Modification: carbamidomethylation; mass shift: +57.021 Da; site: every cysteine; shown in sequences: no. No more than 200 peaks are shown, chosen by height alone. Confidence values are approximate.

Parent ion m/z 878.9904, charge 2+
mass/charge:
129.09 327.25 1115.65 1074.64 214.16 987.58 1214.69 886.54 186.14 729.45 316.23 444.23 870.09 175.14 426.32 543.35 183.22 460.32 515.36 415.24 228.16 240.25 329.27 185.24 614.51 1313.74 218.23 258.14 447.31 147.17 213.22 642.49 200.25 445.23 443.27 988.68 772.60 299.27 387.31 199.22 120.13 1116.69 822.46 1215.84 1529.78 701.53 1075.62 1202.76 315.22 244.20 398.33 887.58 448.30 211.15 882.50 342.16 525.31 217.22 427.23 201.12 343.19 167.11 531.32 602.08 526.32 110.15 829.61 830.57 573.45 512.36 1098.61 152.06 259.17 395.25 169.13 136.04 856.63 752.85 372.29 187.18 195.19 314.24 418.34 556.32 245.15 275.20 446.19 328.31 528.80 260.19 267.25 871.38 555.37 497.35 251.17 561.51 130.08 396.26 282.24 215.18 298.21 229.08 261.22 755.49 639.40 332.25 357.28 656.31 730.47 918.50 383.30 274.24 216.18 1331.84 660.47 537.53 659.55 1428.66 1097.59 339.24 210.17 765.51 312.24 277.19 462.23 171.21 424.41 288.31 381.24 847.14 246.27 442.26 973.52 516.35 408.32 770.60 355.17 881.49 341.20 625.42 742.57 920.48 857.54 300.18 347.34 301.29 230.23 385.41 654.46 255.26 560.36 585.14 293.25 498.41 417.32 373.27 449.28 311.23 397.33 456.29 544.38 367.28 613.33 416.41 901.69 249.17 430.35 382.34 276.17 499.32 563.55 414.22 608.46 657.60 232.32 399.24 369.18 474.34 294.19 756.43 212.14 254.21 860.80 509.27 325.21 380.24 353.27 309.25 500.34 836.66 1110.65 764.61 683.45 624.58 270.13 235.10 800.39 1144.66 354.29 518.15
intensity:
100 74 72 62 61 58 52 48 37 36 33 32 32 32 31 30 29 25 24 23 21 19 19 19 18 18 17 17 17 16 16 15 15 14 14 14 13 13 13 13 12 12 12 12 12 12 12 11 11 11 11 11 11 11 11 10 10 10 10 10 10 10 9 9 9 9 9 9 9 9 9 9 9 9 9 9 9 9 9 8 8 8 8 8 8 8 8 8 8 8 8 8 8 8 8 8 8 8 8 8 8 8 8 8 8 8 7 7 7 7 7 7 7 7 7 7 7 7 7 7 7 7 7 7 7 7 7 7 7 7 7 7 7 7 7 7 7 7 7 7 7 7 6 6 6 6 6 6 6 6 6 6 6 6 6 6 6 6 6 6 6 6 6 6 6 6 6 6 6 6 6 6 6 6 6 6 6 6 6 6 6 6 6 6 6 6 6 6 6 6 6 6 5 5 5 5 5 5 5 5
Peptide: KVTDVVQTGQQIWVR
Match probability: 0.99
Precursor error: +1.8 ppm
Matched intensity: 31%
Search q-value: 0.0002
Measured neutral mass: 1755.966 Da
Fragment ions: 175.14 y_1 | 274.24 y_2 | 460.32 y_3 | 573.45 y_4 | 701.53 y_5 | 829.61 y_6 | 886.54 y_7 | 987.58 y_8 | 1115.65 y_9 | 1214.69 y_10 | 1313.74 y_11 | 1529.78 y_13 | 228.16 b_2 | 329.27 b_3 | 444.23 b_4 | 543.35 b_5 | 642.49 b_6 | 770.60 b_7 | 442.26 y_3-H2O | 443.27 y_3-NH3 | 555.37 y_4-H2O | 556.32 y_4-NH3 | 683.45 y_5-H2O | 1097.59 y_9-H2O | 1098.61 y_9-NH3 | 210.17 b_2-H2O | 211.15 b_2-NH3 | 311.23 b_3-H2O | 312.24 b_3-NH3 | 426.32 b_4-H2O | 525.31 b_5-H2O | 625.42 b_6-NH3 | 200.25 a_2 | 515.36 a_5 | 614.51 a_6 | 870.09 p-H2O²⁺ | 544.38 b_5 iso1 | 887.58 y_7 iso1 | 988.68 y_8 iso1 | 1116.69 y_9 iso1 | 1215.84 y_10 iso1

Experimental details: The sample: organism: Salmonella enterica serovar Typhimurium; material: cells; medium: M9CA medium with glucose. Digestion protease: trypsin. The data come from Orbitrap Fusion Lumos. Expect fragment mass errors of up to 0.5 m/z.